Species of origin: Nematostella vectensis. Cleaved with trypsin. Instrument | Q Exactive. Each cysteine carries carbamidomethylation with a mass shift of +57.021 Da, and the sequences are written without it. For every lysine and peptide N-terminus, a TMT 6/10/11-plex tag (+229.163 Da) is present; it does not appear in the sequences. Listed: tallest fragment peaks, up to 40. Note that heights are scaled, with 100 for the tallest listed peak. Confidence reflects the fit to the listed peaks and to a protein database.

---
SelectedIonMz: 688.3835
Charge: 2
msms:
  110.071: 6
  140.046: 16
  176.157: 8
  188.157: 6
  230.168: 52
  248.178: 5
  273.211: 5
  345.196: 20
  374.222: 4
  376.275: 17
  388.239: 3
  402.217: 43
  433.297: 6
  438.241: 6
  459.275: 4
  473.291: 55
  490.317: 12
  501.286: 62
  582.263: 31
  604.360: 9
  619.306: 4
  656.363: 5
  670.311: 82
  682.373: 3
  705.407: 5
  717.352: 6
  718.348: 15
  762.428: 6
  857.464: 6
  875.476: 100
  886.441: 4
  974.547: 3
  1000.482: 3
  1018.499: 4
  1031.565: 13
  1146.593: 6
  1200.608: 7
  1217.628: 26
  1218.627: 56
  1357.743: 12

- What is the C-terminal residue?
  Lysine, K.

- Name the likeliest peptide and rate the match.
  DGVP[Oxidation]GTNGGK
Estimated probability: 90%
Not ruled out: none

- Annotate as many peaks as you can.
  y7 = 875.476 | b3 = 501.286 | a3 = 473.291 | tag ion = 230.168 | b2 = 402.217 | b1 = 345.196 | y1 = 376.275 | y9 = 1031.565 | y3 = 490.317 | y4 = 604.360 | y7-H2O = 857.464 | y2 = 433.297 | y7(2+) = 438.241 | y6 = 762.428 | y5 = 705.407 | b7 = 886.441 | a2 = 374.222 | y8 = 974.547 | b9 = 1000.482

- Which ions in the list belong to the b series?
  b1, b2, b3, b7 and b9.

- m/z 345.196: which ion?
  m/z 345.196 is identified as b1, representing the first residue (D), charge 1+.

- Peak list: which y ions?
  y1, y2, y3, y4, y5, y6, y7, y8 and y9.